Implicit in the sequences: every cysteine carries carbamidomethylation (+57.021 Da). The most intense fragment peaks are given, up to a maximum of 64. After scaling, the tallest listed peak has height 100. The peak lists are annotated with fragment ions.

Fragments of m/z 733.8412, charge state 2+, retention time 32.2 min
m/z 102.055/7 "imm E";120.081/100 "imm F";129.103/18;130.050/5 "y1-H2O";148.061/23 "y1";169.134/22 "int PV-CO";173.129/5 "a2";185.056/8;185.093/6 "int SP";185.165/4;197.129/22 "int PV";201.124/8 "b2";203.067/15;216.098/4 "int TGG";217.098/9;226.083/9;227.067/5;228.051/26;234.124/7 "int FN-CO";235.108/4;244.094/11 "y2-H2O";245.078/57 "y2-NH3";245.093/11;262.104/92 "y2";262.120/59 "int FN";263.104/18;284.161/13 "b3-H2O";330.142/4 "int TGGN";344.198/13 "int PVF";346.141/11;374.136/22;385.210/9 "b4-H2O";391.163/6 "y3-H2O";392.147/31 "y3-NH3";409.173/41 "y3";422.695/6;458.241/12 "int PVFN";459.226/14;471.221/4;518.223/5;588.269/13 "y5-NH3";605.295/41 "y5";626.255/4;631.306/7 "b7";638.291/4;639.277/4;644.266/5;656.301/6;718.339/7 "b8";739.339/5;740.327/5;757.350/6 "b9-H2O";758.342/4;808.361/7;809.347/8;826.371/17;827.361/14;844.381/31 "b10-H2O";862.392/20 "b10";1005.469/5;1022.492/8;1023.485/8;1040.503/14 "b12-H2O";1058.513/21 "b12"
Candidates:
1. LSTTGGNSGSPVFNE, very strong, 99%
Formula: C61H95N17O25
Backbone bonds with an ion: 7 of 14
From protein: Glutamyl endopeptidase (sspA, P0C1U8)
Location: 230-244
Neutral mass: 1465.668 Da
Cleavage: one end was not made by the enzyme
Stretches of unproven order: L1-S2, T3-N7, G9-S10, P11-V12

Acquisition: Derived from Homo sapiens. Recorded for this sample: material: cell lysate affinity pull-down; extract: anti-HA pull-down. Proteolysis was carried out with Glu-C. Data were collected with HCD fragmentation on Orbitrap Fusion Lumos.